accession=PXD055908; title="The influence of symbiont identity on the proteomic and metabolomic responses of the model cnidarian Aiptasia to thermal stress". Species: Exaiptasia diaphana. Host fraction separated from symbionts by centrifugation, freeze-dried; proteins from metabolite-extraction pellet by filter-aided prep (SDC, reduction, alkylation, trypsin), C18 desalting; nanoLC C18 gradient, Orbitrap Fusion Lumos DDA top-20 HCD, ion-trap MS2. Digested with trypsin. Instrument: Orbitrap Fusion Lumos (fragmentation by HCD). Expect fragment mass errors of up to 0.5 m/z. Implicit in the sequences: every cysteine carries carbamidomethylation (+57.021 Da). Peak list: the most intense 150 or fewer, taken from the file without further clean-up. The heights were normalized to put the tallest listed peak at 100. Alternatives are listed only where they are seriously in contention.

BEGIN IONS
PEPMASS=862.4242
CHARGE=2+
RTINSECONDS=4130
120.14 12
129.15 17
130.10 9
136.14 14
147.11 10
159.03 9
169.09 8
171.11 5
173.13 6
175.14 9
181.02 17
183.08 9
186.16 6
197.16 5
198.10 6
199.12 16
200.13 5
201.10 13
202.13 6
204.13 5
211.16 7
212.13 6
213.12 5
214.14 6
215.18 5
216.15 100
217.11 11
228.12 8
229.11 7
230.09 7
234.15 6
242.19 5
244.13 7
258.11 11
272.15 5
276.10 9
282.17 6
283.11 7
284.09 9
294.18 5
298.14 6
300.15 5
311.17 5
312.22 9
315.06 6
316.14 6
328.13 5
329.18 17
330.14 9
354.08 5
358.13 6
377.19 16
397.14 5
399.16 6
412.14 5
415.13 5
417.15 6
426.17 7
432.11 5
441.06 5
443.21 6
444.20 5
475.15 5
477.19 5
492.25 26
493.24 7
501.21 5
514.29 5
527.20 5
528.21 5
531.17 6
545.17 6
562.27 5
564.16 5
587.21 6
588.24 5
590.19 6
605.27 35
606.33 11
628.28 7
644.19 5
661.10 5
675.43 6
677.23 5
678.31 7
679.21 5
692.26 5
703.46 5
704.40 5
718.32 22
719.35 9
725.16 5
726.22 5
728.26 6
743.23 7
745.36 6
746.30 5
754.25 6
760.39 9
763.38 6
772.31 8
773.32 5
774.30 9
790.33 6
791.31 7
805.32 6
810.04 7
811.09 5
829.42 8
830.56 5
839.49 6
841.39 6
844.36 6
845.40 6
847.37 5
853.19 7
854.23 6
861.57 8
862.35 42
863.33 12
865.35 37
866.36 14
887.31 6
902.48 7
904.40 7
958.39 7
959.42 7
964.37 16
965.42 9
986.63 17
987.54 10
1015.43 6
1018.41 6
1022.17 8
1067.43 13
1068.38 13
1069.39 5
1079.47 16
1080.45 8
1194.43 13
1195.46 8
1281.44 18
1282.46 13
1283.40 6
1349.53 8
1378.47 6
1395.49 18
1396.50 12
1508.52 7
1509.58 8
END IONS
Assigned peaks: 147.11 y1 +K; 276.10 y2 +E; 377.19 y3 +T; 492.25 y4 +D; 605.27 y5 +L; 718.32 y6 +I; 865.35 y7 +F; 964.37 y8 +V; 1079.47 y9 +D; 1194.43 y10 +D; 1281.44 y11 +S; 1395.49 y12 +N; 216.15 b2 +SQ; 329.18 b3 +L; 443.21 b4 +N; 760.39 b7 +SDD; 129.15 y1-18; 258.11 y2-18; 475.15 y4-17; 587.21 y5-18; 847.37 y7-18; 198.10 b2-18; 199.12 b2-17; 311.17 b3-18; 312.22 b3-17; 426.17 b4-17; 628.28 b6-17; 743.23 b7-17; 415.13 a4; 120.14 Imm-F; 493.24 y4 iso1; 606.33 y5 iso1; 719.35 y6 iso1; 866.36 y7 iso1; 965.42 y8 iso1; 1080.45 y9 iso1; 1195.46 y10 iso1; 1282.46 y11 iso1; 1396.50 y12 iso1
Proposed peptide: SQLNSDDVFILDTEK - 99%
Modifications: none | Theoretical neutral mass: 1722.8312 Da | Error: +1.5 ppm | Share of listed intensity explained: 43% | From protein: Gelsolin-like domain-containing protein (A0A913WVE2) | Protein positions: 77-91 | Species: Exaiptasia diaphana | Neutral mass: 1722.834 Da